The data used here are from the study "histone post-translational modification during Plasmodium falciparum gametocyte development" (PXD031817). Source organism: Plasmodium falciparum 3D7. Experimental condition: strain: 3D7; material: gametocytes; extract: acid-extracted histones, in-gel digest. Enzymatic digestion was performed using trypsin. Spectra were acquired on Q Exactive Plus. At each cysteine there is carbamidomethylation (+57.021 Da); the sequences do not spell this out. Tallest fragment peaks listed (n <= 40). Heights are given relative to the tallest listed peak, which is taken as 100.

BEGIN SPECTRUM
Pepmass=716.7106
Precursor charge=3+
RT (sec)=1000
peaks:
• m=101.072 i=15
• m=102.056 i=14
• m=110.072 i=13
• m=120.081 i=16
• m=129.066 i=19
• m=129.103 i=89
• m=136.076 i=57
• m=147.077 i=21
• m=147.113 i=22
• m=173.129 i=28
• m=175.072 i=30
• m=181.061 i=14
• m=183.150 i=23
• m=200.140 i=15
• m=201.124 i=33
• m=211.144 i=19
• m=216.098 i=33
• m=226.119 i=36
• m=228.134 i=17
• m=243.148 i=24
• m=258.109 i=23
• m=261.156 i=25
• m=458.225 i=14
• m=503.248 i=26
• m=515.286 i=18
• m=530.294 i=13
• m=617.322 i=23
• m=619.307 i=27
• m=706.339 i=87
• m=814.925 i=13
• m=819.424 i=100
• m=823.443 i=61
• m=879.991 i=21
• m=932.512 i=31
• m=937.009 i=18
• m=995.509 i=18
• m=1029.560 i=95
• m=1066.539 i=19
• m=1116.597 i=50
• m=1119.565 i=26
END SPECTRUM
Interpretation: SSTNLSSINKSPILSTQENK
Match probability: 99%
Competing matches: none found
PTMs: none
Calculated mass: 2147.1070 Da
Bonds covered: 12 of 19
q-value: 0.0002
From protein: ABC transporter G family member 2 (PF3D7_1426500, Q8ILJ9)
Location: 334-353
Organism: Plasmodium falciparum
Precursor neutral mass: 2147.110 Da
What each peak is: 101.072 (imm Q); 102.056 (imm E); 129.103 (y1-H2O); 147.077 (a2); 147.113 (y1); 173.129 (LS-CO internal); 175.072 (b2); 183.150 (PI-CO internal); 200.140 (NL-CO internal); 201.124 (LS internal); 211.144 (PI internal); 216.098 (TN internal); 228.134 (NL internal); 243.148 (y2-H2O); 258.109 (b3-H2O); 261.156 (y2); 503.248 (b5); 515.286 (y9(2+)); 619.307 (y5); 706.339 (y6); 814.925 (y15-NH3(2+)); 819.424 (y7); 823.443 (y15(2+)); 879.991 (y16(2+)); 932.512 (y8); 937.009 (y17(2+)); 1029.560 (y9); 1116.597 (y10); 1119.565 (b11)